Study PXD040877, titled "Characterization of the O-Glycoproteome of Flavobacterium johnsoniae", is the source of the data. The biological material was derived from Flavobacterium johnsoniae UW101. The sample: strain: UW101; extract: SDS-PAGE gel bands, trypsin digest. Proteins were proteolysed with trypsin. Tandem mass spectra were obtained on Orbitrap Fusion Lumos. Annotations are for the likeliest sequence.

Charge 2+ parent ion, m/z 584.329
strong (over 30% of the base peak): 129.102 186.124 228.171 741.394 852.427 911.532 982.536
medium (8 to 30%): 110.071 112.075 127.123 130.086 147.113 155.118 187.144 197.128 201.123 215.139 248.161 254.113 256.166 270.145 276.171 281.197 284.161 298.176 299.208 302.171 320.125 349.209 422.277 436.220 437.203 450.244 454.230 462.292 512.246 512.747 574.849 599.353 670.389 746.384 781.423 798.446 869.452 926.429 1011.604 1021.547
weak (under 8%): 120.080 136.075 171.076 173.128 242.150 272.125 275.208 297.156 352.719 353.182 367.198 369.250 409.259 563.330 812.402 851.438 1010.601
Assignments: 129.10 (y1-H2O+), 186.12 (b2+), 982.54 (y8+), 741.39 (y6+), 852.43 (y7-NH3+), 147.11 (y1+), 869.45 (y7+), 422.28 (y3+), 299.21 (b3+), 281.20 (b3-H2O+), 130.09 (y1-NH3+), 746.38 (b7+), 1021.55 (b9+), 320.13 (int GFD), 275.21 (y2+), 851.44 (y7-H2O+), 120.08 (imm F), 409.26 (b4-H2O+)
Sequences that fit:
1) GKIQGFDFKK - almost certain, 99%
Modifications: none
Elemental formula: C55H86N14O14
Backbone bonds with an ion: 6 of 9
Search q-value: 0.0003
Source protein: Chalcone isomerase domain-containing protein (Fjoh_0456, A5FMS3)
Position in protein: 159-168
Order not fixed by the main ion series: G1-K2, G5-D7